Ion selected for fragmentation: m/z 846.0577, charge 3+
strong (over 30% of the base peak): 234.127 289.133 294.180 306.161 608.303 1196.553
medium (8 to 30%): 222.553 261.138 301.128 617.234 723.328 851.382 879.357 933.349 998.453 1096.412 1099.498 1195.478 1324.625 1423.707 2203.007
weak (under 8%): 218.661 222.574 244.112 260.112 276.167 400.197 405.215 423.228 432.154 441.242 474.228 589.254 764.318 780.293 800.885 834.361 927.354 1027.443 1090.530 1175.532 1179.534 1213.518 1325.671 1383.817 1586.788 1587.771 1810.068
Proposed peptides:
1. WFDSNYHYVKPTFQDGQEFK 99%
Modifications: none | Theoretical neutral mass: 2535.1495 Da | Share of listed intensity explained: 64% | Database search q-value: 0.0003 | Protein match: 5-methyltetrahydropteroyltriglutamate--homocysteine S-methyltransferase (BJF96_g7492, A0A2J8FR33) | Residues: 116-135 | Order not shown by the fragments: D3-H7, V9-K10, G16-Q17, F19-K20
Fragment matches: y10+ (1196.553) | a2+ (306.161) | y5+ (608.303) | y2+ (294.180) | y6+ (723.328) | y18+ (2203.007) | y8+ (998.453) | int YH (301.128) | b7-NH3+ (933.349) | y9+ (1099.498) | b9-NH3+ (1195.478) | y7+ (851.382) | b8-NH3+ (1096.412) | y12+ (1423.707) | y13+ (1586.788) | y19++ (1175.532) | y10-NH3+ (1179.534) | y3-H2O+ (405.215) | y7-NH3+ (834.361) | y2-H2O+ (276.167) | y3+ (423.228) | int HYV (400.197)

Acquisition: The sample material stems from Verticillium dahliae JR2. Recorded for this sample: strain: JR2; material: mycelium; medium: potato dextrose medium; time: 72 h growth; extract: GFP-Trap affinity pull-down. Protein digestion was performed with trypsin. Data were collected on Q Exactive HF. Fragment peaks have been charge-reduced to 1+ wherever their charge could be determined.